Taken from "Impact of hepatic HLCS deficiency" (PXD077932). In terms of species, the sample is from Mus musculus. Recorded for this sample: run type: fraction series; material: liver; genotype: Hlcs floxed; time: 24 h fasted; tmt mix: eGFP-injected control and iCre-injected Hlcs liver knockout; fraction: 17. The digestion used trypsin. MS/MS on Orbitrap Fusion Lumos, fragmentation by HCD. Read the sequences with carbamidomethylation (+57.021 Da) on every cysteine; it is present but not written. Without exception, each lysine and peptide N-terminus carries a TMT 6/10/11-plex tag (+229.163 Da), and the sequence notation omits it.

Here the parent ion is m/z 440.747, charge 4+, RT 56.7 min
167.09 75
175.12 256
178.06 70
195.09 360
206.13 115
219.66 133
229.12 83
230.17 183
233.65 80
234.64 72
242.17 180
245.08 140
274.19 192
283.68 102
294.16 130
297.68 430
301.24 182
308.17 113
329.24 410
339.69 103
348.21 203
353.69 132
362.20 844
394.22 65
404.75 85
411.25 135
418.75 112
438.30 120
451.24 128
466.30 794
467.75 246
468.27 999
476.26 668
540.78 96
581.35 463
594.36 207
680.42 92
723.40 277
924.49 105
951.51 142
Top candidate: VHQEIDEVIGHVR (99%)
Molecular formula: C74[13C]4H127N22[15N]O23; Backbone bonds with an ion: 12 of 12; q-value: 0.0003
Assignments:
167.09 75 GH-CO internal
175.12 256 y1
178.06 70 ?
195.09 360 GH internal
206.13 115 y3++
219.66 133 ?
229.12 83 ID internal
230.17 183 whole tag
233.65 80 b2++
234.64 72 y4++
242.17 180 ?
245.08 140 DE internal
274.19 192 y2
283.68 102 ?
294.16 130 GHV internal
297.68 430 b3++
301.24 182 a1
308.17 113 IGH internal
329.24 410 b1
339.69 103 ?
348.21 203 ?
353.69 132 b4-NH3++
362.20 844 b4++
394.22 65 y3-NH3
404.75 85 ?
411.25 135 y3
418.75 112 b5++
438.30 120 a2
451.24 128 y4-NH3
466.30 794 b2
467.75 246 b6-NH3++
468.27 999 y4
476.26 668 b6++
540.78 96 b7++
581.35 463 y5
594.36 207 b3
680.42 92 y6
723.40 277 b4
924.49 105 y8
951.51 142 b6